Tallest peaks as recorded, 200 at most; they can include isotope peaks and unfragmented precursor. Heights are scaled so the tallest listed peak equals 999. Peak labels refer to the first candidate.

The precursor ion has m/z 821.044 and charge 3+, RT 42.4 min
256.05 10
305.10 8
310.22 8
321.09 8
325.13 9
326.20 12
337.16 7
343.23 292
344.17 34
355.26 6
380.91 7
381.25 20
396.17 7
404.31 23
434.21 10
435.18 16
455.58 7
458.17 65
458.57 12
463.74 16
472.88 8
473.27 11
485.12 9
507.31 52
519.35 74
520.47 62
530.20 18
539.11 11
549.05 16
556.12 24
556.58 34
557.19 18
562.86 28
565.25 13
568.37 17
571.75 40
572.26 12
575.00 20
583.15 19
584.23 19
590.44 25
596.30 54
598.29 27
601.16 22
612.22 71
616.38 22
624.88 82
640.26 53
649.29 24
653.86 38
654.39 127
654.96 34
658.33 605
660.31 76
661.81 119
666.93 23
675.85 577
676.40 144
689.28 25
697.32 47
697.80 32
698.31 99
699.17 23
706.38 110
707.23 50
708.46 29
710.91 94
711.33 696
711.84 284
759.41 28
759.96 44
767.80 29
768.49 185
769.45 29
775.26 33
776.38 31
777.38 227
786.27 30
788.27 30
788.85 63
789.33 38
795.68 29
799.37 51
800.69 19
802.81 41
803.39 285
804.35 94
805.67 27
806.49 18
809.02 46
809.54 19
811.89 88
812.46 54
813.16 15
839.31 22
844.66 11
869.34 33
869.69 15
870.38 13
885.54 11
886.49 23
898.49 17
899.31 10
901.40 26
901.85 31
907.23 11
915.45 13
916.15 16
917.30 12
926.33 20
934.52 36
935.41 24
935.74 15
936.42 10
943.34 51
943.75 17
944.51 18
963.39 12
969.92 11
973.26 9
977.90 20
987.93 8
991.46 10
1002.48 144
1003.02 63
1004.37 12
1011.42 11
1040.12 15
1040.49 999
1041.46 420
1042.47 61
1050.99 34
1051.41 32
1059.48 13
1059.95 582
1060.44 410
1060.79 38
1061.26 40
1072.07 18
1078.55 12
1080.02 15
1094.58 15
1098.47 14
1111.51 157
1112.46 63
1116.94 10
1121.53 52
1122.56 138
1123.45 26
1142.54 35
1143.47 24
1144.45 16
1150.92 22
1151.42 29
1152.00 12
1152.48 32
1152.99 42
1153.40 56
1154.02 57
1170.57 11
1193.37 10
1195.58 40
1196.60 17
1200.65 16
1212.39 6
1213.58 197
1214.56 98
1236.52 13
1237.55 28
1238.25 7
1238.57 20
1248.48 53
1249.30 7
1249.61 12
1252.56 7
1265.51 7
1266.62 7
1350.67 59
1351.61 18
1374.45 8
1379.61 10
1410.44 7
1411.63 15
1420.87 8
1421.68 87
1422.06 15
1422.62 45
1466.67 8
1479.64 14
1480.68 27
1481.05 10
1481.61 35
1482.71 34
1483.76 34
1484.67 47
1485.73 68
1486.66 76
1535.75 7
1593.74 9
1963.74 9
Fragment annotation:
343.23 → y3 +PAR
458.17 → y4 +D
789.33 → y7 +ESD
886.49 → y8 +P
943.34 → y9 +G
1040.49 → y10 +P
1111.51 → y11 +A
1248.48 → y12 +H
624.88 → y12++
710.91 → y14++ +TA
768.49 → y15++ +D
977.90 → y19++
507.31 → b2 +[TMTpro]-SD
706.38 → b4 +QA
1142.54 → b8
1213.58 → b9 +A
1350.67 → b10 +H
675.85 → b10++
1421.68 → b11 +A
901.40 → b15++
1002.48 → b17++ +SD
1059.95 → b18++ +D
1195.58 → b9-H2O
707.23 → b4 iso1
1112.46 → y11 iso1
1143.47 → b8 iso1
1196.60 → b9-H2O iso1
1214.56 → b9 iso1
1249.30 → y12 iso1
1351.61 → b10 iso1
Proposed peptides:
* [TMTpro]-SDQAYGDTAHAPGPESDDPAR: 99%
Mods: a TMTpro tag on the N-terminus; Molecular formula: C96[13C]7H154N28[15N]2O40; Theoretical neutral mass: 2460.1114 Da; Matched intensity: 36%; Backbone bonds with an ion: 14 of 20; Organism: Streptomyces formicae; Observed mass: 2460.110 Da; Residues whose order the peaks leave open: S1-D2, Q3-A4, Y5-G6, S16-D17, P19-R21

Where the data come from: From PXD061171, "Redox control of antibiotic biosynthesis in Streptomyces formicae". Organism of origin: Streptomyces formicae. Sample details: material: whole-cell biomass; medium: SFM agar; time: 5 days growth. Enzymatic digestion was performed using trypsin. MS/MS on Orbitrap Eclipse, fragmentation by CID. Fragment masses are of low resolution, good to about 0.5 m/z.